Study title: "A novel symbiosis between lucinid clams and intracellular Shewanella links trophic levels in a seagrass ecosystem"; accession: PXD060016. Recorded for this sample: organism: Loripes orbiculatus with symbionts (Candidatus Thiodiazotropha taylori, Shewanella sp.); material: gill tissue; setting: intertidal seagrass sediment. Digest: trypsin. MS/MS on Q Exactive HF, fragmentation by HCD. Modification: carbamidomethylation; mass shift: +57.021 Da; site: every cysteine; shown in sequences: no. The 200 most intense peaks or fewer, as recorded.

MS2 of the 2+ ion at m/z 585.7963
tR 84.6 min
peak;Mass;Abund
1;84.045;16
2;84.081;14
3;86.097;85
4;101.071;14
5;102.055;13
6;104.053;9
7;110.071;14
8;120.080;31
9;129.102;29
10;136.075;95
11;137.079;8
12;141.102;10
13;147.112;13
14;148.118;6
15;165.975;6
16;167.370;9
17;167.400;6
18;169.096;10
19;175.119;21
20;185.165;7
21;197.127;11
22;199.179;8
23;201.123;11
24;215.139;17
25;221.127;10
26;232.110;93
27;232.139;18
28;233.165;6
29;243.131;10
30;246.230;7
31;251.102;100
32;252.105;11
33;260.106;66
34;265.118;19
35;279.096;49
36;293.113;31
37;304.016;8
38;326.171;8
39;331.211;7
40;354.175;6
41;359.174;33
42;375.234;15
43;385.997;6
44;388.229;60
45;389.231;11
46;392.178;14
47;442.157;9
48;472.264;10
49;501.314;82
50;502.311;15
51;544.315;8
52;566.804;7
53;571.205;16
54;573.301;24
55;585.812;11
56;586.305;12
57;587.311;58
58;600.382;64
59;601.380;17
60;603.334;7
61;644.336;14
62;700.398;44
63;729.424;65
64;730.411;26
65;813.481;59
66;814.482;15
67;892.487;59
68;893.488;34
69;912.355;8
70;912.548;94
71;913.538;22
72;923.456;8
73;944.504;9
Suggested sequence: DYYEVLGVGR [near certain]
Mods: none
Formula: C53H79N13O17
Monoisotopic mass: 1169.5717 Da
Error: +5.4 ppm
Matched intensity: 49%
Cleavages seen: 8 of 9
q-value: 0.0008
Order not shown by the fragments: D1-Y2
Fragment ions: 251.102 -> a2 | 136.075 -> Y immonium | 86.097 -> L/I immonium | 501.314 -> y5 | 729.424 -> y7 | 600.382 -> y6 | 388.229 -> y4 | 892.487 -> y8 | 279.096 -> b2 | 893.488 -> y8 isotope | 293.113 -> internal-YE | 175.119 -> y1 | 265.118 -> internal-YE-CO | 232.139 -> y2 | 601.380 -> y6 isotope | 571.205 -> b4 | 84.045 -> E-H2O immonium | 392.178 -> internal-YEV | 102.055 -> E immonium | 252.105 -> a2 isotope | 389.231 -> y4 isotope | 442.157 -> b3 | 137.079 -> Y immonium isotope | 331.211 -> y3